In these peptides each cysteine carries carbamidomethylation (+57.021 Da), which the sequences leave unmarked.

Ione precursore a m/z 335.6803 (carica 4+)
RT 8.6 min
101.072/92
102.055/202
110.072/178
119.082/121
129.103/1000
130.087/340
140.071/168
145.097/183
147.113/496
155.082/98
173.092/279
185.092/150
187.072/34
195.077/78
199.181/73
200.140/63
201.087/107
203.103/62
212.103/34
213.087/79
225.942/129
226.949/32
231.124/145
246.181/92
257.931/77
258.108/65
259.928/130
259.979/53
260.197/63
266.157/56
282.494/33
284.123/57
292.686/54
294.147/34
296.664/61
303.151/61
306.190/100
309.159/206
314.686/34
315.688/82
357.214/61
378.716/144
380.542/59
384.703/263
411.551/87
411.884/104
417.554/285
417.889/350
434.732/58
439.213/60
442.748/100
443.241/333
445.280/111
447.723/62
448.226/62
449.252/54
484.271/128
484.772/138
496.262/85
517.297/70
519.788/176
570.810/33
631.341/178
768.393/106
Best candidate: AETAAKHGEAQVK (99%)
Modifications: none
Monoisotopic mass: 1338.6892 Da
Mass error: +2.2 ppm
Matched intensity: 49%
Cleavages seen: 8 of 12
Residues whose order the peaks leave open: A1-E2, A5-K6, G8-E9, A10-Q11
Ions assigned: Q immonium at 101.072; E immonium at 102.055; H immonium at 110.072; y1-18 at 129.103; y1-17 at 130.087; y1 at 147.113; a2 at 173.092; b2 at 201.087; y2 at 246.181; GEA internal at 258.108; b3-18 at 284.123; y3-17 at 357.214; y11^3 at 380.542; y7^2 at 384.703; b9-18^2 at 439.213; y4 at 445.280; y9^2 at 484.271; y9^2+i at 484.772; y10^2 at 519.788; y6 at 631.341; y7 at 768.393

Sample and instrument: Species: Homo sapiens. Peptides were produced with trypsin as the protease. Ions fragmented via HCD.